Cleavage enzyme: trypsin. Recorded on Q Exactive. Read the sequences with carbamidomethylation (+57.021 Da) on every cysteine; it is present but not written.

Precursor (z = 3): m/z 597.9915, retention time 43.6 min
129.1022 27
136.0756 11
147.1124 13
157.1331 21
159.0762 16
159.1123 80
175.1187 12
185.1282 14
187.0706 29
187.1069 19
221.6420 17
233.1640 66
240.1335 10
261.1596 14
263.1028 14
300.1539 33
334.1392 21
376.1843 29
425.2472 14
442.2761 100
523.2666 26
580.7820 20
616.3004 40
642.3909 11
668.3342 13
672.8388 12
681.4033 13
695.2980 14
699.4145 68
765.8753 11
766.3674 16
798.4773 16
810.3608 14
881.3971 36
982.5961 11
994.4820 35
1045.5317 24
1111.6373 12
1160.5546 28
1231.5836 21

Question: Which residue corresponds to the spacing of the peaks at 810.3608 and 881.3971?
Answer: The difference is 71.0363, which corresponds to alanine (A), residue mass 71.0371.

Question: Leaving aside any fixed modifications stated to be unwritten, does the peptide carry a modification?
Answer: No, there is none to report.

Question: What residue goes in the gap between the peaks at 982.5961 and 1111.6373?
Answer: The interval measures 129.0412 and matches glutamate (E), residue mass 129.0426.

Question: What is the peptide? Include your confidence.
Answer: SVEDIHEALVGTVPGIR (almost certain)

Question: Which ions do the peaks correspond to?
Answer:
m/z 175.1187: y1
m/z 442.2761: y4
m/z 221.6420: y4 2+
m/z 642.3909: y6
m/z 699.4145: y7
m/z 798.4773: y8
m/z 982.5961: y10
m/z 1111.6373: y11
m/z 681.4033: y13 2+
m/z 187.1069: b2
m/z 810.3608: b7
m/z 881.3971: b8
m/z 994.4820: b9
m/z 425.2472: y4-NH3
m/z 159.1123: a2
m/z 157.1331: AL-CO internal
m/z 159.0762: GT internal
m/z 185.1282: AL internal

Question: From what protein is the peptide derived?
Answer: Adenosine monophosphate-protein transferase (DF015_24755, A0AB74D6R2, Burkholderia ubonensis), residues 27 to 43; number of other genes with the same peptide: 9.

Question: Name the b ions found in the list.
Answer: b2, b7, b8 and b9.